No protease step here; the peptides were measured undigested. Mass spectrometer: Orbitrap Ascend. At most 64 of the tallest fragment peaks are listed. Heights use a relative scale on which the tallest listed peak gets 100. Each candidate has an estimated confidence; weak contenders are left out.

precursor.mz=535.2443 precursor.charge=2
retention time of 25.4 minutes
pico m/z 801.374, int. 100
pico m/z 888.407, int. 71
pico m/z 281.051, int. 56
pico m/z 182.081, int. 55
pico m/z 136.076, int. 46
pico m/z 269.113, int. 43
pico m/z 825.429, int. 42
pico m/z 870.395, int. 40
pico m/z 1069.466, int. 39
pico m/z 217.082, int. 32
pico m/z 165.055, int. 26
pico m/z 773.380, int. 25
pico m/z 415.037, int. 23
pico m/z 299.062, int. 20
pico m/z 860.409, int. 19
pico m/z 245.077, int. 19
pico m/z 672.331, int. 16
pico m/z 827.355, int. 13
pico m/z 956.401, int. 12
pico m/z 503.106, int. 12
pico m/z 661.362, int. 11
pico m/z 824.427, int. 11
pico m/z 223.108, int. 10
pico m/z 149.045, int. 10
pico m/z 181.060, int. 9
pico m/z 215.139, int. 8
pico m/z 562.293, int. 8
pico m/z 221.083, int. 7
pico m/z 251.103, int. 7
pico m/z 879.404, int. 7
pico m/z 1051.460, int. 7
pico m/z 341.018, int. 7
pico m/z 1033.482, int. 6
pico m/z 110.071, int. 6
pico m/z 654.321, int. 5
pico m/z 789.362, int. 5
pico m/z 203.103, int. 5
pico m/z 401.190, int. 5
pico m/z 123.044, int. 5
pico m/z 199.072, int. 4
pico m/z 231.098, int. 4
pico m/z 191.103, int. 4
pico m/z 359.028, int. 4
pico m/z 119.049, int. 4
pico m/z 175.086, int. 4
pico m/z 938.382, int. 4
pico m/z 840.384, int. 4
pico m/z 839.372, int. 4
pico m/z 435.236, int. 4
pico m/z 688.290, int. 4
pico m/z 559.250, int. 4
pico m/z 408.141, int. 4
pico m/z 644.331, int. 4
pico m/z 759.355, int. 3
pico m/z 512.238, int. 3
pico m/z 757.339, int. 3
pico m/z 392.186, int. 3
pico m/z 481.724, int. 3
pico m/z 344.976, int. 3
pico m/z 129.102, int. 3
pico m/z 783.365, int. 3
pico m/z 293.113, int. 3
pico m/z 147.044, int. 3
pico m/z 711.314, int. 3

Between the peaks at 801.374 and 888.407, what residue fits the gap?
It works out to 87.033, which fits serine (S) (residue mass 87.032).

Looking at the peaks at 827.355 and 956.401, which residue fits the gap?
Measured gap 129.046 versus residue mass 129.043: a match to glutamate (E).

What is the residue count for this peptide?
Residues: 9.

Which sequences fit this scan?
IERDGTESY [confident, 99%]

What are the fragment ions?
  136.076 imm(Y)
  182.081 y1
  199.072 int(ES-H2O)
  203.103 int(TE-CO)
  215.139 a2
  217.082 int(ES)
  231.098 int(TE)
  251.103 y2-H2O
  269.113 y2
  392.186 b7-H2O++
  401.190 b7++
  654.321 b6-H2O
  672.331 b6
  773.380 a7
  783.365 b7-H2O
  801.374 b7
  827.355 y7
  860.409 a8
  870.395 b8-H2O
  888.407 b8
  938.382 y8-H2O
  956.401 y8

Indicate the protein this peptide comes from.
Serine/threonine-protein kinase PLK1 (PLK1, P53350), residues 454 to 462.

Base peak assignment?
The peak at m/z 801.374 is assigned to b7, which represents the first 7 residues (IERDGTE), charge 1+.

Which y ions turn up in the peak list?
y1, y2, y7 and y8.

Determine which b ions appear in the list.
b6, b7 and b8.